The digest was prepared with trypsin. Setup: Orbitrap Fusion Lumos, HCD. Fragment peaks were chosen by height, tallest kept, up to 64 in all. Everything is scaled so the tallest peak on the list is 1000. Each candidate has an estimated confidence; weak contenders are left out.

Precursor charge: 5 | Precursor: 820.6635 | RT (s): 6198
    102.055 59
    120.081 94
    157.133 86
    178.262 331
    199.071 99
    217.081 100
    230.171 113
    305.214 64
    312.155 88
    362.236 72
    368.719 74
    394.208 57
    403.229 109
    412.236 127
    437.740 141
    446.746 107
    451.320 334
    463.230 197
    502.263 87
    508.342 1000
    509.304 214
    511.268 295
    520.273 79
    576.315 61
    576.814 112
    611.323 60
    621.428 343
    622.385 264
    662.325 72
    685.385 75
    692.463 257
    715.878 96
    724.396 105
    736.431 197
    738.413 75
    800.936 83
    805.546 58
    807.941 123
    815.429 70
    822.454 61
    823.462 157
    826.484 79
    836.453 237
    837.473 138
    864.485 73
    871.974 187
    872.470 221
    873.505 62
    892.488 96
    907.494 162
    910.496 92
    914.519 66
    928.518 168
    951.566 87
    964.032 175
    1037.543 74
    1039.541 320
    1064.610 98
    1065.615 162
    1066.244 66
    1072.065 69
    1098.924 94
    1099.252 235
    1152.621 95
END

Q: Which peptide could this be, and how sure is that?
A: [+304.2071]-GFLNSSELSELAAGPDREGSLK[+304.2071]DQLALAIGK[+304.2071]
Confidence: almost certain

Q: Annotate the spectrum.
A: 508.342: y2; 621.428: y3; 451.320: y1; 1039.541: b7; 622.385: b3; 692.463: y4; 1099.252: b26+++ isotope; 509.304: b2; 736.431: b4; 823.462: b5; 217.081: SE internal; 199.071: SE-H2O internal; 892.488: b6-H2O; 1152.621: b8; 120.081: Imm-F; 1098.924: b26+++; 910.496: b6; 1037.543: b24+++; 362.236: b1; 305.214: intact tag; 873.505: y20+++; 102.055: Imm-E; 805.546: y5